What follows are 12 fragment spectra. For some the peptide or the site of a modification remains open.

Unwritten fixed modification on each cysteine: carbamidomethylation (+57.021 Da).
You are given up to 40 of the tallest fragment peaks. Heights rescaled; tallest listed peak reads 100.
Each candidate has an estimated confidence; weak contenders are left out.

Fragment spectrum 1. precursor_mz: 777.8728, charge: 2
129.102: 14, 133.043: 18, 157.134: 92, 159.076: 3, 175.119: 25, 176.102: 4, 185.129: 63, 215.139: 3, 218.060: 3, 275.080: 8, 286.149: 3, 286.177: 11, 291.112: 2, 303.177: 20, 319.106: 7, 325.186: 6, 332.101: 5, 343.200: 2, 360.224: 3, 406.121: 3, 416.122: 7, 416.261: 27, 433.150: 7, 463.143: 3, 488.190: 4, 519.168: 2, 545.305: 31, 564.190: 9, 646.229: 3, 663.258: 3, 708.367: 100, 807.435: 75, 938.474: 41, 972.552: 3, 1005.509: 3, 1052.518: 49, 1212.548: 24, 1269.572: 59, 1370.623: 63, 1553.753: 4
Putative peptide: AITGCNMVYEIQR 0.99
Modifications: only the fixed ones
Organism: Nitrososphaera viennensis
Ion assignments: {"y1": 175.119, "y2": 303.177, "y3": 416.261, "y4": 545.305, "y5": 708.367, "y6": 807.435, "y7": 938.474, "y8": 1052.518, "y9": 1212.548, "y10": 1269.572, "y11": 1370.623, "b2": 185.129, "b3": 286.177, "b4": 343.200, "y2-NH3": 286.149, "b4-H2O": 325.186, "a2": 157.134, "internal-TG": 159.076, "internal-IT": 215.139, "internal-GC": 218.060, "internal-CN": 275.080, "internal-TGC": 319.106, "internal-GCN": 332.101, "internal-CNM": 406.121, "internal-TGCN": 433.150, "internal-GCNM": 463.143, "C(cam) immonium": 133.043}

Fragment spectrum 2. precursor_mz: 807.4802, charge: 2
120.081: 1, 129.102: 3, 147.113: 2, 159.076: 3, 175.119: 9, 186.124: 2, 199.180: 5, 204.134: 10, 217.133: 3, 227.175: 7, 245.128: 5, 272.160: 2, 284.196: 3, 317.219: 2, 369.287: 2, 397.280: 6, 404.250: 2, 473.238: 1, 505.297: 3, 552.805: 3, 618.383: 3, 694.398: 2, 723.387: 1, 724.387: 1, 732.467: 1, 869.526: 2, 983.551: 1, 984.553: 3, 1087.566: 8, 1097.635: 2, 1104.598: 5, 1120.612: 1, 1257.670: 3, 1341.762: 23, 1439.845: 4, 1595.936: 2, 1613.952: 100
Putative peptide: ILIGLPWLTRFER 0.90
Modifications: none
Organism: Nitrososphaera viennensis
Ion assignments: {"y1": 175.119, "y8": 1104.598, "y8++": 552.805, "y11++": 694.398, "b2": 227.175, "b4": 397.280, "b12": 1439.845, "y8-NH3": 1087.566, "y10-NH3": 1257.670, "a2": 199.180, "a4": 369.287, "parent": 1613.952, "internal-LIG": 284.196, "F immonium": 120.081}

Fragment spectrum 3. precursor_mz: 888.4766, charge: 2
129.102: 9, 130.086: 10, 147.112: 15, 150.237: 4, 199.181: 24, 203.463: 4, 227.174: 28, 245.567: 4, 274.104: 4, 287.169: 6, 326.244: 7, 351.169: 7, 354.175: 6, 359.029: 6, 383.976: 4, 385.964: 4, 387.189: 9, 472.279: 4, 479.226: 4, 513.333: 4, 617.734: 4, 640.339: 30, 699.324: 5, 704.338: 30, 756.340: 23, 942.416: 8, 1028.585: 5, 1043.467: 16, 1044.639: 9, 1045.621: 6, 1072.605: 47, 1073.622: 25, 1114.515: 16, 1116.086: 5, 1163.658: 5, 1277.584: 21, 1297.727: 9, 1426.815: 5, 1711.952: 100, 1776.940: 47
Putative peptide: ILVIDRNTFPQQGM(+15.99)K 0.90
Modifications: oxidation on M14
Organism: Nitrososphaera viennensis
Ion assignments: {"y1": 147.112, "y3": 351.169, "y4": 479.226, "y6": 704.338, "b2": 227.174, "b3": 326.244, "b9": 1072.605, "b11": 1297.727, "y1-H2O": 129.102, "y1-NH3": 130.086, "y3-CH4SO": 287.169, "y6-CH4SO": 640.339, "a2": 199.181, "internal-PQQ": 354.175}

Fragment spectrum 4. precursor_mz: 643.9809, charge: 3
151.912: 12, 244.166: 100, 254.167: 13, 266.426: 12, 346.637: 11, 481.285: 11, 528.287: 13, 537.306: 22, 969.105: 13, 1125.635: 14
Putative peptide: VFDRHTDYMVEHGVPK 0.60
Ion assignments: {"y2": 244.166, "y5": 537.306}

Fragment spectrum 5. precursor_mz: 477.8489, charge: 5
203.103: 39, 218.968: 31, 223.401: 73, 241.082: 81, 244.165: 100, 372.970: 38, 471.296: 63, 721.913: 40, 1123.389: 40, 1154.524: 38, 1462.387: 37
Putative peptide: ATEEDLAHVAVKNHENGVLNPK 0.60
Ion assignments: {"y2": 244.165, "y4": 471.296}

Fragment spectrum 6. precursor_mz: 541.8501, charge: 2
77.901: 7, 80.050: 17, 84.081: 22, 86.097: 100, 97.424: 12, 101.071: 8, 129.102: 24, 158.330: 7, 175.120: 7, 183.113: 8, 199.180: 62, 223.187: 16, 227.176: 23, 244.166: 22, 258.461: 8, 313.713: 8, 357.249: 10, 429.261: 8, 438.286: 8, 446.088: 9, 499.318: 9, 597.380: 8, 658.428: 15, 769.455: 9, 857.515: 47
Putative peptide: QVIGSLKIPK 0.60
Ion assignments: {"y2": 244.166, "y3": 357.249, "y1-H2O": 129.102, "a1": 101.071, "K-NH3 immonium": 84.081, "L/I immonium": 86.097}

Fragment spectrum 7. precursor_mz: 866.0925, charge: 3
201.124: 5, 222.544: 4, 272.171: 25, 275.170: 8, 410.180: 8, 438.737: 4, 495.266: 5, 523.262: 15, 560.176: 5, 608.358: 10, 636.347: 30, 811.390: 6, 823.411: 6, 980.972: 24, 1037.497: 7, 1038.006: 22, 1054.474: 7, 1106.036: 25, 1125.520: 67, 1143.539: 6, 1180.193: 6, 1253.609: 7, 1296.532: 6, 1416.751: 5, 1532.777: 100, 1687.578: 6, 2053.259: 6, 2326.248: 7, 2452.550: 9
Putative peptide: ISGQHIADYASSLKANEEEYKSR 0.90
Modifications: none
Organism: Nitrososphaera viennensis
Ion assignments: {"y6": 811.390, "y8": 1054.474, "y9": 1125.520, "y10": 1253.609, "y17++": 980.972, "y18++": 1037.497, "y19++": 1106.036, "b2": 201.124, "b5": 523.262, "b6": 636.347, "b11": 1143.539, "a5": 495.266, "internal-SGQH": 410.180}

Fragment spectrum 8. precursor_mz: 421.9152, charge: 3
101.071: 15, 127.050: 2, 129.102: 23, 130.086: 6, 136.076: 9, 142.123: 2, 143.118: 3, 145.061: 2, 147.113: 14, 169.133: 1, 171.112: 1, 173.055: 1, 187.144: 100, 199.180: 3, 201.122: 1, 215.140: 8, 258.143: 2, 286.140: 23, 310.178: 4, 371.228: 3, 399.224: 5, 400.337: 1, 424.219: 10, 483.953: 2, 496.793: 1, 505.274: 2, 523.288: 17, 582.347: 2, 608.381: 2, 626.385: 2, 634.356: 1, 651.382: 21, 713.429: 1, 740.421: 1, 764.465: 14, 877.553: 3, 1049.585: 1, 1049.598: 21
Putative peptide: TLGDLLKVNYK 0.99
Modifications: none
Organism: Nitrososphaera viennensis
Ion assignments: {"y1": 147.113, "y2": 310.178, "y3": 424.219, "y4": 523.288, "y5": 651.382, "y6": 764.465, "y7": 877.553, "y8++": 496.793, "y9": 1049.598, "b2": 215.140, "b7++": 371.228, "y1-H2O": 129.102, "y1-NH3": 130.086, "y4-H2O": 505.274, "y5-NH3": 634.356, "a2": 187.144, "internal-LG-CO": 143.118, "internal-GD-CO": 145.061, "internal-LG": 171.112, "internal-GD": 173.055, "internal-LGD": 286.140, "internal-LGDL": 399.224, "Y immonium": 136.076}

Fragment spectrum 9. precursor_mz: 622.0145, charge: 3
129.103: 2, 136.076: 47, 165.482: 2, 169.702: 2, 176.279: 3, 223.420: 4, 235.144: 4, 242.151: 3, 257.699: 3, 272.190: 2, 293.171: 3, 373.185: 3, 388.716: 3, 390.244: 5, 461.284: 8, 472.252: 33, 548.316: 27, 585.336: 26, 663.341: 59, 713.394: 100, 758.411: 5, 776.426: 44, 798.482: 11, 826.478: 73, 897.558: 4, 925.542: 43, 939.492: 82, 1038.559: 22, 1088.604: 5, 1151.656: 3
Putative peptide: RTDVLQIVYLDSASRK 0.99
Modifications: none
Organism: Nitrososphaera viennensis
Ion assignments: {"y3": 390.244, "y4": 461.284, "y5": 548.316, "y6": 663.341, "y7": 776.426, "y7++": 388.716, "y8": 939.492, "y9": 1038.559, "b3": 373.185, "b4": 472.252, "b5": 585.336, "b5++": 293.171, "b6": 713.394, "b7": 826.478, "b8": 925.542, "b9": 1088.604, "y1-H2O": 129.103, "y7-H2O": 758.411, "a7": 798.482, "a8": 897.558, "internal-LQ": 242.151, "Y immonium": 136.076}

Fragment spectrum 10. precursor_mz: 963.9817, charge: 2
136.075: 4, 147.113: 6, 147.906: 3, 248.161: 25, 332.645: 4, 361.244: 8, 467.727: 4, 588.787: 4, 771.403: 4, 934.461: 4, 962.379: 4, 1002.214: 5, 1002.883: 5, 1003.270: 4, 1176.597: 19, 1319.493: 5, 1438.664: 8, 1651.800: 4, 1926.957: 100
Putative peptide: RNGIAMQYLEMMQLTK 0.90
Modifications: none
Organism: Nitrososphaera viennensis
Ion assignments: {"y1": 147.113, "y2": 248.161, "y3": 361.244, "b7": 771.403, "b8": 934.461, "b8++": 467.727, "b10": 1176.597, "b10++": 588.787, "b12": 1438.664, "parent": 1926.957, "Y immonium": 136.075}

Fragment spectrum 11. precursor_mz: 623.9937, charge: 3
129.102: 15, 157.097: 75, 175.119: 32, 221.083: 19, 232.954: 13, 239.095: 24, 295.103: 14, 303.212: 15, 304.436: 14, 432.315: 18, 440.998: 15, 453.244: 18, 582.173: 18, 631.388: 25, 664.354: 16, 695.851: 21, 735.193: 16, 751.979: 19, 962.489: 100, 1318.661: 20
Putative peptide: VGGGPLANELSEDEAKKR 0.90
Modifications: none
Organism: Nitrososphaera viennensis
Ion assignments: {"y1": 175.119, "y2": 303.212, "y5": 631.388, "y8": 962.489, "y11": 1318.661, "b2": 157.097, "a2": 129.102}

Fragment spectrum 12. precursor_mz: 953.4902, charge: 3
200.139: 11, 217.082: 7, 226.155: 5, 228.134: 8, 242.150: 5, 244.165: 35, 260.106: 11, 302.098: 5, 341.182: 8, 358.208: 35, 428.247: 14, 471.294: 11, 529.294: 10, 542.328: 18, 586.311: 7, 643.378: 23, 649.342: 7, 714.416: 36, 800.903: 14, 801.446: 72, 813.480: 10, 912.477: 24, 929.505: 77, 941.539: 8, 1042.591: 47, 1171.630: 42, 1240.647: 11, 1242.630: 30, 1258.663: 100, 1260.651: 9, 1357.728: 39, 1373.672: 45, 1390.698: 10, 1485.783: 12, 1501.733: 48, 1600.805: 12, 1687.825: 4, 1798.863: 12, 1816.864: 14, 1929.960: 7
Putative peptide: IAKDTGKVQDDAMQVSEIQSATALNPK 0.99
Modifications: none
Organism: Nitrososphaera viennensis
Ion assignments: {"y2": 244.165, "y3": 358.208, "y4": 471.294, "y5": 542.328, "y6": 643.378, "y8": 801.446, "y9": 929.505, "y10": 1042.591, "y11": 1171.630, "y12": 1258.663, "y13": 1357.728, "y14": 1485.783, "b4": 428.247, "b5": 529.294, "b7": 714.416, "b8": 813.480, "b9": 941.539, "b12": 1242.630, "b13": 1373.672, "b14": 1501.733, "b15": 1600.805, "b15++": 800.903, "b16": 1687.825, "b17": 1816.864, "b18": 1929.960, "y2-H2O": 226.155, "y3-NH3": 341.182, "y9-NH3": 912.477, "y12-H2O": 1240.647, "b17-H2O": 1798.863, "internal-AK": 200.139, "internal-DT": 217.082, "internal-VQ": 228.134, "internal-IQ": 242.150, "internal-MQ": 260.106, "internal-DDA": 302.098}

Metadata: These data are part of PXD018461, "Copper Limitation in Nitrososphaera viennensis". The sample analysed here came from Nitrososphaera viennensis EN76. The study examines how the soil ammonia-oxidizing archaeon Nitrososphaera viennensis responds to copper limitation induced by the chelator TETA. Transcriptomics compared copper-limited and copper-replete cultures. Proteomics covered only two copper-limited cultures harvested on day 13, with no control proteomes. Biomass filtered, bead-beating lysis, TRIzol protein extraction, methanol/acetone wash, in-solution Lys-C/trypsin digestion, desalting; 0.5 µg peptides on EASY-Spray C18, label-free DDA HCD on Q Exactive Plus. Proteolysis was carried out with trypsin. The experiment used Q Exactive Plus as its mass spectrometer. Processing: isotope clusters collapsed and converted to charge 1; other peaks left as measured.